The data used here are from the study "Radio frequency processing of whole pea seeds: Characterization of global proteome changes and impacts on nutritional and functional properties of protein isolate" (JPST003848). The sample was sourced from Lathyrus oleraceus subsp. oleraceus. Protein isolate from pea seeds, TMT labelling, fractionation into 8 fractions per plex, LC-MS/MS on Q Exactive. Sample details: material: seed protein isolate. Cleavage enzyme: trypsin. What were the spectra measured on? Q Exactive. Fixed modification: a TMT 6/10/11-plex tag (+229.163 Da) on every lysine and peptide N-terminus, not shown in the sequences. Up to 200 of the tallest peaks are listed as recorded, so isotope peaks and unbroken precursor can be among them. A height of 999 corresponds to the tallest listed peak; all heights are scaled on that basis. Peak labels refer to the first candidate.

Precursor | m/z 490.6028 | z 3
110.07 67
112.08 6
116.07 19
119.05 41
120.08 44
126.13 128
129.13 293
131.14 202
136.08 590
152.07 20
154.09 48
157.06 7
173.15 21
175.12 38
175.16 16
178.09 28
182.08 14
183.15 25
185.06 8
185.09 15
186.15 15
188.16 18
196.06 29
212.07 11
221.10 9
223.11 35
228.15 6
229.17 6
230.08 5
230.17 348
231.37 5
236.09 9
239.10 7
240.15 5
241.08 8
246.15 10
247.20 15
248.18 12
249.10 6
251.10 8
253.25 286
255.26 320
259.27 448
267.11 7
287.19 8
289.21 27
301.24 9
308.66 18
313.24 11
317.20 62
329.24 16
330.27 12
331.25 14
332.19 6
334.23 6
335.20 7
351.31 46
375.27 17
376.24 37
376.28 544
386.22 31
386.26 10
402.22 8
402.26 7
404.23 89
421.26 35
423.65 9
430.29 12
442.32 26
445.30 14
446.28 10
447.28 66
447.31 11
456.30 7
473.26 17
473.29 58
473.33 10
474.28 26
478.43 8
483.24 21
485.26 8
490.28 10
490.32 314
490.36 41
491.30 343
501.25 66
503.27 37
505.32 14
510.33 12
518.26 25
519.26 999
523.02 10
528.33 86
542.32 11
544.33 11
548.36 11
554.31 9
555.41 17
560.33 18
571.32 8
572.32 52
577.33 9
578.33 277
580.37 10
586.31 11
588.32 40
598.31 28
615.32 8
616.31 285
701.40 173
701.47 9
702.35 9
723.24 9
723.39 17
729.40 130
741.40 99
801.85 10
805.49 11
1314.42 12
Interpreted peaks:
376.28,y1+
246.15,y2++
578.33,y3+
741.40,y4+
317.20,b1+
404.23,b2+
519.26,b3+
616.31,b4+
729.40,b5+
473.29,y2-H2O+
474.28,y2-NH3+
560.33,y3-H2O+
723.39,y4-H2O+
386.22,b2-H2O+
501.25,b3-H2O+
598.31,b4-H2O+
289.21,a1+
376.24,a2+
588.32,a4+
701.40,a5+
223.11,internal YS-CO
251.10,internal YS
136.08,Y immonium
230.17,whole tag
126.13,reporter
129.13,reporter
131.14,reporter
Proposed sequence: SSDPIYSN(deam)K
Confidence in the match: secure
PTMs: deamidation on N8
Monoisotopic mass: 1468.7815 Da
Error: +3.4 ppm
Explained intensity: 59%
Backbone bonds with an ion: 8 of 8
Order taken from the database: none